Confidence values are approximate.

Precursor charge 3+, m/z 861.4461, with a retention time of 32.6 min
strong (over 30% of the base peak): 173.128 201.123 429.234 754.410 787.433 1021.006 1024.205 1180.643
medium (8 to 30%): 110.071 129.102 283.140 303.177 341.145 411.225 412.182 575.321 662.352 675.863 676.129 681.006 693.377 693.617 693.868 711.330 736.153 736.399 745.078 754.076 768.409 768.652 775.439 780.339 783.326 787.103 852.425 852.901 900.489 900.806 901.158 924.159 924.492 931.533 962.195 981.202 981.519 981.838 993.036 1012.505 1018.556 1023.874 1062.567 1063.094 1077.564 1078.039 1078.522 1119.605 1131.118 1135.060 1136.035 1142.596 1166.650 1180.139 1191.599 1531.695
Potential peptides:
1. SILDIPANVKGSITFKDSYDDQR (high)
Calculated monoisotopic mass: 2581.3024 Da | Mass error: +5.4 ppm | Explained intensity: 27% | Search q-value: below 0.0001 | Protein's organism: Akkermansia muciniphila
Assigned peaks: 1021.006 [y18++] | 173.128 [a2] | 429.234 [b4] | 201.123 [b2] | 303.177 [y2] | 1135.060 [y20++] | 1191.599 [y21++] | 783.326 [y6] | 283.140 [PAN internal] | 1531.695 [y13] | 411.225 [b4-H2O]

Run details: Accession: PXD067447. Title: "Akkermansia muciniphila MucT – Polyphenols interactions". Sample: Akkermansia muciniphila ATCC BAA-835. Sample details: strain: MucT (ATCC BAA-835); material: cells; medium: basal medium; treatment: vehicle control; time: 12 h. Digestion: trypsin. Setup: Orbitrap Exploris 480, HCD.